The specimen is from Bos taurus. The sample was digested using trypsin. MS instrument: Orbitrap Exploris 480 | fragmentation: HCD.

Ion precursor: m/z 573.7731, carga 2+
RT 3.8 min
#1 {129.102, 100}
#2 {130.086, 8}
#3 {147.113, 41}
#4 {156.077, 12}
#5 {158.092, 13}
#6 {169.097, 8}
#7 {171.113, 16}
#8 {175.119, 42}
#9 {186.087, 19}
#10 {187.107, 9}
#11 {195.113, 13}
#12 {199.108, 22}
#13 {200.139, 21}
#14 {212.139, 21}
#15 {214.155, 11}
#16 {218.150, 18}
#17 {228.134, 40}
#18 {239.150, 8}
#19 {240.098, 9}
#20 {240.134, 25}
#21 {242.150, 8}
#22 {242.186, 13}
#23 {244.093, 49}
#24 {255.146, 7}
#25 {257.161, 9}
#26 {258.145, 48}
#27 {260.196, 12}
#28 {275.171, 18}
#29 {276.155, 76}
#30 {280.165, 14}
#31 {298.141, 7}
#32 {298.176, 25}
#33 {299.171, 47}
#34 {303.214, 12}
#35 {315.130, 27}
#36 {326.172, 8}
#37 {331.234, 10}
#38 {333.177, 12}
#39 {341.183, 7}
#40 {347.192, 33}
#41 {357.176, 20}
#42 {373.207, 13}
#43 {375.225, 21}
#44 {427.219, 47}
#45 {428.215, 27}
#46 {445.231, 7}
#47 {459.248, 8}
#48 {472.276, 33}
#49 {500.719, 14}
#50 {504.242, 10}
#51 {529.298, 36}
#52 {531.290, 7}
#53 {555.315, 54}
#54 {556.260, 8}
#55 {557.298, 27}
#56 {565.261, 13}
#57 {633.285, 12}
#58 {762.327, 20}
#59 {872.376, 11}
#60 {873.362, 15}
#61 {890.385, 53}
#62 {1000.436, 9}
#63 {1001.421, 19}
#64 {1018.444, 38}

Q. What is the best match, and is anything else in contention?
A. KQQEEEAER
Reliability: secure

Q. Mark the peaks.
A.
mz,ion
175.119,y1 +R
504.242,y4 +EAE
633.285,y5 +E
762.327,y6 +E
890.385,y7 +Q
1018.444,y8 +Q
257.161,b2 +KQ
158.092,y1-NH3
872.376,y7-H2O
873.362,y7-NH3
1000.436,y8-H2O
1001.421,y8-NH3
500.719,y8-H2O++
239.150,b2-H2O
240.134,b2-NH3
565.261,precursor-NH3++

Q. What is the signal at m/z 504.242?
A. The peak at m/z 504.242 is the ion y4, which here means the last 4 residues (EAER), charge 1+.

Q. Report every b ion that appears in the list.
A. b2.